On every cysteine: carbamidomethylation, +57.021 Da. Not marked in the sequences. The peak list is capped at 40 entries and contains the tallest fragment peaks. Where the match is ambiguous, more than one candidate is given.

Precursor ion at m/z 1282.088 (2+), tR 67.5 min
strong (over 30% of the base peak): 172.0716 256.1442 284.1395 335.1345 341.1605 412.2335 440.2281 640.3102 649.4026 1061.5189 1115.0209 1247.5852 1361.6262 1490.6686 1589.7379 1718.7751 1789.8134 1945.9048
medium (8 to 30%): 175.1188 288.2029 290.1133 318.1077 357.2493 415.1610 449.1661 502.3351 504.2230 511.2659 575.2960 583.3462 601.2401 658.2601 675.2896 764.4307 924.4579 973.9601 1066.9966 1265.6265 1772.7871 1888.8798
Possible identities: {"[Carbamyl]-QYPWGVAEVENGEHCDFTILR": 0.99}
PTMs: carbamylation on the N-terminus
Formula: C113H163N31O36S
Share of listed intensity explained: 86%
Bond coverage: 17 of 20
Organism: Homo sapiens
Neutral mass: 2562.161 Da
Annotated peaks:
b1 172.0716
y1 175.1188
internal-PW-CO 256.1442
internal-PW 284.1395
y2 288.2029
b2-NH3 318.1077
b2 335.1345
internal-PWG 341.1605
b3-NH3 415.1610
internal-PWGV 440.2281
y4 502.3351
internal-YPWG 504.2230
internal-PWGVA 511.2659
b4-NH3 601.2401
internal-PWGVAE 640.3102
y5 649.4026
b5-NH3 658.2601
b5 675.2896
y6 764.4307
y7 924.4579
y8 1061.5189
y19^2+ 1115.0209
y10 1247.5852
y11 1361.6262
y12 1490.6686
y13 1589.7379
y14 1718.7751
y15-NH3 1772.7871
y15 1789.8134
y16 1888.8798
y17 1945.9048

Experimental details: The sample analysed here came from Homo sapiens. The sample: clinical group: histologically normal; time: adult; material: CD4+ T cells; extract: basic reversed-phase peptide fractionation; method: basic reversed-phase fractionation, LTQ Orbitrap Elite; fraction: 11. The protein sample was treated with trypsin for digestion. Ion dissociation was performed by HCD.